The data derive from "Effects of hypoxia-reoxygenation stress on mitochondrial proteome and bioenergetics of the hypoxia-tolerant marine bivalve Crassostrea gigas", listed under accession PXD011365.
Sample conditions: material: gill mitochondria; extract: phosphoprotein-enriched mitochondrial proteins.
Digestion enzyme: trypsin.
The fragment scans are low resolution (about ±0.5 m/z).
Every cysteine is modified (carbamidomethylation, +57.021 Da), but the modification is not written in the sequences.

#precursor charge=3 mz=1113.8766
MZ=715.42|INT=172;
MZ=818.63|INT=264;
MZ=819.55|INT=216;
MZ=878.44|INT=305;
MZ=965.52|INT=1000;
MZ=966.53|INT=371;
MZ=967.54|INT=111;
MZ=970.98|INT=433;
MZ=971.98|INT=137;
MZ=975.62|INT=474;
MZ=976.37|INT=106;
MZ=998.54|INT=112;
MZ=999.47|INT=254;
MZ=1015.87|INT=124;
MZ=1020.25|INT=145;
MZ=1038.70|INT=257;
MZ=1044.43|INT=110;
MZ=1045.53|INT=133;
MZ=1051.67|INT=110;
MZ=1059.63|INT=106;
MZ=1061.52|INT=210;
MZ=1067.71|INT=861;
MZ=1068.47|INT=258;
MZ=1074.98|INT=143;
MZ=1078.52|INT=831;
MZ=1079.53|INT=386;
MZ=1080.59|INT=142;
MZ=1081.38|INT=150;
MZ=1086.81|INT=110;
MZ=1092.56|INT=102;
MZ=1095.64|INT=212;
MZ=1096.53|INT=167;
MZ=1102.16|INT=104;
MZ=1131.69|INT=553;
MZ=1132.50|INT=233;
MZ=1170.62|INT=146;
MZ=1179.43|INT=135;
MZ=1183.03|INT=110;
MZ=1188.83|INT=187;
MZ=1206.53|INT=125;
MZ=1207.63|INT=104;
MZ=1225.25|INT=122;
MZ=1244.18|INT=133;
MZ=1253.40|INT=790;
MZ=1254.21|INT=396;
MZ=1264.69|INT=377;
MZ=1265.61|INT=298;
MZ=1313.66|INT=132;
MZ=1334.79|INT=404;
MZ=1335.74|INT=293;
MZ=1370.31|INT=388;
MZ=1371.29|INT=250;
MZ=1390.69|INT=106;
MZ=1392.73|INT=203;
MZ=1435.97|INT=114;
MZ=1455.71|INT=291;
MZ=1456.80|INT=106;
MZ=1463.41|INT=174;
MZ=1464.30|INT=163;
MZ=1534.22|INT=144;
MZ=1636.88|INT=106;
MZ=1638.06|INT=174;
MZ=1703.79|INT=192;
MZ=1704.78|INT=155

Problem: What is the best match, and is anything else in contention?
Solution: VSNNGEAYGWKPSPSEPFQWISYNDVLVR - confident

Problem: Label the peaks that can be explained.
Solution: y6 (715.42), y7 (878.44), y8 (965.52), y8 isotope (966.53), y16(2+) (975.62), b19(2+) (1038.70), b10-17 or y9-17 (1061.52), y18(2+) (1067.71), b10 or y9 (1078.52), b20(2+) or y19(2+) (1131.69), b11 (1206.53), b11 isotope (1207.63), y21(2+) (1253.40), y10 (1264.69), y10 isotope (1265.61), y22(2+) (1334.79), y23(2+) or b24(2+) (1370.31), b13 (1390.69), y11 (1392.73), y25(2+) (1463.41), y13 (1636.88), b16 (1703.79), b16 isotope (1704.78)

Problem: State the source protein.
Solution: Long-chain-fatty-acid--CoA ligase (CGI_10007209, K1PUL2), residues 194 to 222; it is shared, with other genes numbering 8.

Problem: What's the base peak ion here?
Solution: Identity of m/z 965.52: y8 - the last 8 residues (SYNDVLVR), charge 1+.